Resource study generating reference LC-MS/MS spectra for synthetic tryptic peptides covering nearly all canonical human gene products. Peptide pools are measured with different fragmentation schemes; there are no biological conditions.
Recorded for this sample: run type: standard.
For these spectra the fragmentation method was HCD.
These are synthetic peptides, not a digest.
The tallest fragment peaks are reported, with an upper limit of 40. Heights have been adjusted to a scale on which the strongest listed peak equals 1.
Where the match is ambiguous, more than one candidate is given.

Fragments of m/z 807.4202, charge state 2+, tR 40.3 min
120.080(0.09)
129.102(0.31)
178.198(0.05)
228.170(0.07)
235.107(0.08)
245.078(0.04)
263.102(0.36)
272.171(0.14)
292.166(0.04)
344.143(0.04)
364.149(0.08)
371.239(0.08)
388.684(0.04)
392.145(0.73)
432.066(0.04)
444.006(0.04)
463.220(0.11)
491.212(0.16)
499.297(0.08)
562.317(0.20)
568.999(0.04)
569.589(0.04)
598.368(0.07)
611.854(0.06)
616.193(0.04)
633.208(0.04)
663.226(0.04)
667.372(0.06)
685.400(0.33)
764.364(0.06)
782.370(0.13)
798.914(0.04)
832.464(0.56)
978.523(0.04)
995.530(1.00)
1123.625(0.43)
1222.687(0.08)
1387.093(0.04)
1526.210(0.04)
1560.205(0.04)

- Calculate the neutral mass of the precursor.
  Using (m/z − 1.00728) × 2, the mass is 1612.826 Da.

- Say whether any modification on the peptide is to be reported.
  No reportable modification.

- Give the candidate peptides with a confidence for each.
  {"FDEVKYFSVQVPR": "secure, 99%"}

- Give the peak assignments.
  995.530 y8, 392.145 b3, 832.464 y7, 1123.625 y9, 263.102 b2, 685.400 y6, 562.317 y9 2+, 491.212 b4, 272.171 y2, 782.370 b6, 463.220 a4, 120.080 F immonium, 371.239 y3, 1222.687 y10, 364.149 a3, 235.107 a2, 499.297 y4, 228.170 int VK, 598.368 y5, 611.854 y10 2+, 667.372 y11-H2O 2+, 764.364 b6-H2O, 798.914 precursor-NH3 2+, 245.078 int DE, 344.143 int DEV, 292.166 int KY

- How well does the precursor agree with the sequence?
  With a calculated m/z of 807.4197, the error comes to +0.6 ppm.

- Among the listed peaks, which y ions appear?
  y2, y3, y4, y5, y6, y7, y8, y9 and y10.